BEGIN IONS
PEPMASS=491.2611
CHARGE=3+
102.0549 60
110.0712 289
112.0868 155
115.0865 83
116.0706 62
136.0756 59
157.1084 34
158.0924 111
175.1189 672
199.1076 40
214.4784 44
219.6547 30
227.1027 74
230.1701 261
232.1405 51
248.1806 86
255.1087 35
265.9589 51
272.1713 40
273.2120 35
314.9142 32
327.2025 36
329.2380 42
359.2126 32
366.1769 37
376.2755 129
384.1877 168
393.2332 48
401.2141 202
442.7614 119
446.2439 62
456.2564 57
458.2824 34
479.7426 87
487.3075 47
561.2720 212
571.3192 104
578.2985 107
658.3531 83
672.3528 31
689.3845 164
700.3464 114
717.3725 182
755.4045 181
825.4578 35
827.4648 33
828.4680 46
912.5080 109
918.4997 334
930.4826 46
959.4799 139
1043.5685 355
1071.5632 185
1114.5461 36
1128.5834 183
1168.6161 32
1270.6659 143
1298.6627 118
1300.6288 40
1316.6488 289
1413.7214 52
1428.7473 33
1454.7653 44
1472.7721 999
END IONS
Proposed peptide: (tmt)-DSERPSGIPER
Assignment confidence: 99%
Error: -1.0 ppm
Intensity explained: 42%
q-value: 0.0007
Order not fixed by the main ion series: D1-E3
Fragment annotation:
102.0549 → E immonium
112.0868 → R-NH3 immonium
157.1084 → y1-H2O
158.0924 → y1-NH3
175.1189 → y1
230.1701 → whole tag
384.1877 → y3-NH3
401.2141 → y3
456.2564 → y8 2+
479.7426 → b7 2+
561.2720 → b3
571.3192 → y5
658.3531 → y6
700.3464 → b4-NH3
717.3725 → b4
755.4045 → y7
1043.5685 → a8
1071.5632 → b8
1168.6161 → b9

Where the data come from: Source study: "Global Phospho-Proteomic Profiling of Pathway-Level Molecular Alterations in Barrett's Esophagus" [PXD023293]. The sample was sourced from Homo sapiens. Experimental condition: material: esophageal biopsy; multiplexed: Barrett's esophagus, paired adjacent normal and non-Barrett's control biopsies. The proteins were cleaved with trypsin. Spectra were acquired on Q Exactive HF-X. Where isotope peaks gave a fragment's charge, it was converted to its singly charged m/z.